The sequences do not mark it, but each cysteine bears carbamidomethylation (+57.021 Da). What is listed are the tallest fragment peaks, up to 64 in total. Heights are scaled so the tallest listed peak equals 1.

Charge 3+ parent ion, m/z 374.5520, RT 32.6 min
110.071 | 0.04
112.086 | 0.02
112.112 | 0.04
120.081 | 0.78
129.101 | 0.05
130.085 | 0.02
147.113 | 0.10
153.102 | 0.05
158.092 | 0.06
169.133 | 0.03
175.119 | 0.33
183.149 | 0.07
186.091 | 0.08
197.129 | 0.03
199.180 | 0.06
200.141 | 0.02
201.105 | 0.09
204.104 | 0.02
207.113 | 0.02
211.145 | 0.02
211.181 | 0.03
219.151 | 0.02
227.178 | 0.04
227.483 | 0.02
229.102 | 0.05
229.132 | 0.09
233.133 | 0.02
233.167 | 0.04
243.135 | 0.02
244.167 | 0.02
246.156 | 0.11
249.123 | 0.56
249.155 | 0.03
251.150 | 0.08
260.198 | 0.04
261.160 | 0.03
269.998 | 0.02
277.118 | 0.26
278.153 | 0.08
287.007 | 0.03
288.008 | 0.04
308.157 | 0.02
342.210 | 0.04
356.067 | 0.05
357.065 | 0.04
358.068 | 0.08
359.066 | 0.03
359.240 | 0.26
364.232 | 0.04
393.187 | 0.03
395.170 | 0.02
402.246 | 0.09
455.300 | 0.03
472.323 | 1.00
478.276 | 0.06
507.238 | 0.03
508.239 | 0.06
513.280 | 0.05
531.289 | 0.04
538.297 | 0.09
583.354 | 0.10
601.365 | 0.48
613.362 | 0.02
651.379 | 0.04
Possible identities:
#1 LHINIENLR: 90%
Mods: none; Theoretical neutral mass: 1120.6353 Da; Matched intensity: 13%; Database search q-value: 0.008; Precursor neutral mass: 1120.634 Da
Fragment assignments: 110.071 Imm-H, 112.086 Imm-R-NH3, 158.092 y1-NH3, 175.119 y1, 251.150 b2, 364.232 b3, 402.246 y3, 478.276 b4, 513.280 y4-H2O, 531.289 y4

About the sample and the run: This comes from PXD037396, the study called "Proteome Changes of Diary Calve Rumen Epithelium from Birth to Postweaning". The sample comes from Bos taurus. Experimental condition: strain: Holstein; material: rumen epithelium. Digestion protease: trypsin. Instrument: Q Exactive HF; fragmentation: HCD.